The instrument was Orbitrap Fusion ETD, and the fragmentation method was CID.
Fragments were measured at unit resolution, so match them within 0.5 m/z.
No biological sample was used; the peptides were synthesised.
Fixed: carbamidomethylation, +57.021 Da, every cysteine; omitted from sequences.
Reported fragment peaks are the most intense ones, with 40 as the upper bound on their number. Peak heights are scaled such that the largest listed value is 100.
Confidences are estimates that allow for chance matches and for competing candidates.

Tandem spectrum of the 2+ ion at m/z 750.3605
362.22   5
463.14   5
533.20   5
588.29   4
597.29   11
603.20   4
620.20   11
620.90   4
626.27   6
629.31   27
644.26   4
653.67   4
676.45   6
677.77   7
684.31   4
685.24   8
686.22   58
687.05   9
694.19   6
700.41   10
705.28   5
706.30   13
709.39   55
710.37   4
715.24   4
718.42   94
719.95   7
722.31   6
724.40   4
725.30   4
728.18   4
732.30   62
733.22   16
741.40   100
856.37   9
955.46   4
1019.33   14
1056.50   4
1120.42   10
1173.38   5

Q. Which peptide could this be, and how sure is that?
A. EIHTYMKM(ox)FQR, fairly confident; alternatively EIHTYM(ox)KMFQR, doubtful

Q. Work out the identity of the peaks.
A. 741.40: parent-H2O^2+, 686.22: y10^2+, 629.31: y9^2+, 1019.33: y7, 620.20: y9-H2O^2+, 597.29: y4, 1120.42: y8, 856.37: y6, 626.27: b5-H2O, 463.14: b4-H2O, 362.22: b3-H2O, 644.26: b5

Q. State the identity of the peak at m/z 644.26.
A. The ion b5 gives the peak at m/z 644.26; it corresponds to the first 5 residues (EIHTY), charge 1+.

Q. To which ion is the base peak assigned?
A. m/z 741.40 is parent-H2O^2+: the whole peptide after loss of water.